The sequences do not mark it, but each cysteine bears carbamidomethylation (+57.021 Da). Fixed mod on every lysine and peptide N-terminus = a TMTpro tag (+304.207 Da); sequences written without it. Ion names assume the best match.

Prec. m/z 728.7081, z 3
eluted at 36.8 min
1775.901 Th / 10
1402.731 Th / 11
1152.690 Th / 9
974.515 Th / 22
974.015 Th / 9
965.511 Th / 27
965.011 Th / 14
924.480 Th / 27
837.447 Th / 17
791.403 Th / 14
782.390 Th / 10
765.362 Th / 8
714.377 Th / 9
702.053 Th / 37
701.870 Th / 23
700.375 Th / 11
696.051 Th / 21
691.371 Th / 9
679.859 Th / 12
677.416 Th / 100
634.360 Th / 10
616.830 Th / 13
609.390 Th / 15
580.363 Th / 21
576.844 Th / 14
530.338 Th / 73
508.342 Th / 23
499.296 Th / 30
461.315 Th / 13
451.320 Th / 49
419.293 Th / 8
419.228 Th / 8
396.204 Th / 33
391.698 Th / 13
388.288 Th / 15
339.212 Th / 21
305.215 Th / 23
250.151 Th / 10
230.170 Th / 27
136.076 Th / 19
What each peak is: 451.320 -> y1 +K, 580.363 -> y2 +E, 677.416 -> y3 +P, 339.212 -> y3^2, 837.447 -> y4 +C, 419.228 -> y4^2, 924.480 -> y5 +S, 1402.731 -> y11, 701.870 -> y11^2, 461.315 -> b1 +R, 782.390 -> b4 +S[Phospho]PG, 391.698 -> b4^2, 530.338 -> b2-H3PO4, 765.362 -> b4-NH3, 696.051 -> p-H3PO4^3, 305.215 -> tag ion
Top candidate: RS[Phospho]PGPPAGGVSCPEK
Probability: 99%
Next best: none close
Modifications: phosphorylation on S2
Formula: C78[13C]14H153N22[15N]4O30PS
Theoretical neutral mass: 2183.1055 Da
Explained intensity: 52%
Backbone bonds with an ion: 7 of 14
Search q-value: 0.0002
Protein match: PDZ domain-containing protein 2 (PDZD2, O15018)
Protein's organism: Homo sapiens
Residues the ladder does not order: S2-G4, P5-V10

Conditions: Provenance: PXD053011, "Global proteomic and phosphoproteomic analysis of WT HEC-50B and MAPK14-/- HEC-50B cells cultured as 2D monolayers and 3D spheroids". Sample: Homo sapiens. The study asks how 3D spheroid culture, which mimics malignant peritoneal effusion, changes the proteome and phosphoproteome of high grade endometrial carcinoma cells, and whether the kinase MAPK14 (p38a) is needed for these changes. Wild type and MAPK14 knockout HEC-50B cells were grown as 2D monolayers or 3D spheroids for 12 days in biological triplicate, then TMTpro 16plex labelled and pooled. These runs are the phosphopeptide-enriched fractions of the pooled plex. Experimental condition: strain: HEC-50B; material: cells; time: 12 days culture; extract: phosphopeptides (Fe-NTA enrichment); mixed conditions: wild type and MAPK14 knockout, 2D monolayer and 3D spheroid; fraction: 3. The peptides result from digestion with trypsin. The peptide ions were fragmented by HCD; the mass spectrometer was Orbitrap Exploris 480.